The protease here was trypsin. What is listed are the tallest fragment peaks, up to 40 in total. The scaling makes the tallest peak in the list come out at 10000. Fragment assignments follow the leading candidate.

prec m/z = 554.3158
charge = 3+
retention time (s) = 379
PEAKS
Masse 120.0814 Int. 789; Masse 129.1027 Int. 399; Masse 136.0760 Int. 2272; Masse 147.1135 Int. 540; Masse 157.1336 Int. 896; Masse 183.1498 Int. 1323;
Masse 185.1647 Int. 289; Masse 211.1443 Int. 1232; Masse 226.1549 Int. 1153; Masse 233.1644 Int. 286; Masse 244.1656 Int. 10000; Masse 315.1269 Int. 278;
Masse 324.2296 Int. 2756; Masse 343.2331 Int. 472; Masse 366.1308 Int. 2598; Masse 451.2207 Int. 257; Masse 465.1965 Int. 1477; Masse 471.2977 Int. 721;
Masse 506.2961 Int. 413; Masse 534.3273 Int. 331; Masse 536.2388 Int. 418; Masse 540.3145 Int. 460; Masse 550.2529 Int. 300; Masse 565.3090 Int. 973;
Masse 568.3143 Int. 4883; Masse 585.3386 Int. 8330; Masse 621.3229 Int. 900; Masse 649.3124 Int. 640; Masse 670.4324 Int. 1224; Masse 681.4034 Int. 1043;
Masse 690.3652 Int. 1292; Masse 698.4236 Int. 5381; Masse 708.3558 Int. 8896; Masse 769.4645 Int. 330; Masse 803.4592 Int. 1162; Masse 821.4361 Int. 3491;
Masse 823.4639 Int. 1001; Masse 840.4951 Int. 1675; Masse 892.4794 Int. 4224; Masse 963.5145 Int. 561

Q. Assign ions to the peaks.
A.
mz,ion
147.11,y(1)+
244.17,y(2)+
343.23,y(3)+
506.30,y(4)+
621.32,y(5)+
708.36,y(6)+
821.44,y(7)+
892.48,y(8)+
963.51,y(9)+
211.14,b(2)+
324.23,b(3)+
471.30,b(4)+
585.34,b(5)+
698.42,b(6)+
769.46,b(7)+
840.50,b(8)+
129.10,y(1)-H2O+
226.15,y(2)-H2O+
568.31,b(5)-NH3+
681.40,b(6)-NH3+
823.46,b(8)-NH3+
183.15,a(2)+
670.43,a(6)+
366.13,internal-SDY
465.20,internal-SDYV
120.08,F immonium
136.08,Y immonium

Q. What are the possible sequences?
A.
1. PLLFNLAAISDYVPK, firm, 99%

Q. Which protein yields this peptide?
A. Bifunctional phosphopantothenoylcysteine decarboxylase/phosphopantothenate--cysteine ligase CoaBC (C2R92_03355, A0A2T6SUJ0, Helicobacter pylori), residues 96 to 110 (shared; other genes: 1).

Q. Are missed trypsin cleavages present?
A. There are none.

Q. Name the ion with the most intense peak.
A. Peak at m/z 244.1656, assigned y(2)+: the last 2 residues (PK), charge 1+.

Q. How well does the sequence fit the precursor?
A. The deviation from the calculated m/z of 554.3151 is +1.2 ppm.